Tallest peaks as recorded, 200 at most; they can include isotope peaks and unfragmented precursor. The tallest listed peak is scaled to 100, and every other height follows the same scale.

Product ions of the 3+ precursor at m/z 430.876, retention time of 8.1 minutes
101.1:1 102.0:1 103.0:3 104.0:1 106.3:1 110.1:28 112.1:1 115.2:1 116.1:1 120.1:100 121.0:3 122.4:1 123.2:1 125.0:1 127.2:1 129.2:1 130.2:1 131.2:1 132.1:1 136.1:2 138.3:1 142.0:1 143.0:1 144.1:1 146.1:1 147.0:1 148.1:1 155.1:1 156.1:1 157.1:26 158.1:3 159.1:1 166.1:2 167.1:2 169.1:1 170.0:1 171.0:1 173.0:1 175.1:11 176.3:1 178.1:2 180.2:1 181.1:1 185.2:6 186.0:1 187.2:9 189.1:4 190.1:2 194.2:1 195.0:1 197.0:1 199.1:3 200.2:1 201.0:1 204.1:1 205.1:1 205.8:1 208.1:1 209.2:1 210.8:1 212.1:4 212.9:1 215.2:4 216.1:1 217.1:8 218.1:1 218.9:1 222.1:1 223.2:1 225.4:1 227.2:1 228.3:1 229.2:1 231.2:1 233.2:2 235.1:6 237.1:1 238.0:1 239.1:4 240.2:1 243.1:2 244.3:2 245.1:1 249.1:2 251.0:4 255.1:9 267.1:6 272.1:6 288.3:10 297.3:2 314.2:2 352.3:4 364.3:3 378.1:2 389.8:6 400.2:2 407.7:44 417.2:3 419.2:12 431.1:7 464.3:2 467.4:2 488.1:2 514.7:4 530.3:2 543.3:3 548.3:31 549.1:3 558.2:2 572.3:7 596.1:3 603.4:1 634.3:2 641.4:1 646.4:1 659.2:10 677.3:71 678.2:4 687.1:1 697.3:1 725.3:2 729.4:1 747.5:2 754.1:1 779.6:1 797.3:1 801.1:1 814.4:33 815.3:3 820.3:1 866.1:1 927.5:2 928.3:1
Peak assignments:
m/z 175.1: y1 +R
m/z 272.1: y2 +P
m/z 419.2: y3 +F
m/z 548.3: y4 +E
m/z 677.3: y5 +E
m/z 814.4: y6 +H
m/z 407.7: y6(2+)
m/z 927.5: y7 +I
m/z 464.3: y7(2+)
m/z 514.7: y8(2+) +T
m/z 572.3: y9(2+) +D
m/z 364.3: b3 +FDT
m/z 157.1: y1-H2O
m/z 255.1: y2-NH3
m/z 659.2: y5-H2O
m/z 725.3: b6-H2O
m/z 235.1: a2
m/z 110.1: imm H
m/z 120.1: imm F
m/z 549.1: y4 M+1
m/z 678.2: y5 M+1
m/z 815.3: y6 M+1
Peptide call: FDTIHEEFPR, probability 99%
PTMs: none | Chemical formula: C59H83N15O18 | Share of listed intensity explained: 70% | Cleavages seen: 9 of 9 | Measured neutral mass: 1289.606 Da

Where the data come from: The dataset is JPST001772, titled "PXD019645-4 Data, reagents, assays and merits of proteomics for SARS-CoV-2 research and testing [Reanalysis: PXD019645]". Digest: trypsin. What were the spectra measured on? Orbitrap Fusion Lumos. Fragments were measured at unit resolution, so match them within 0.5 m/z.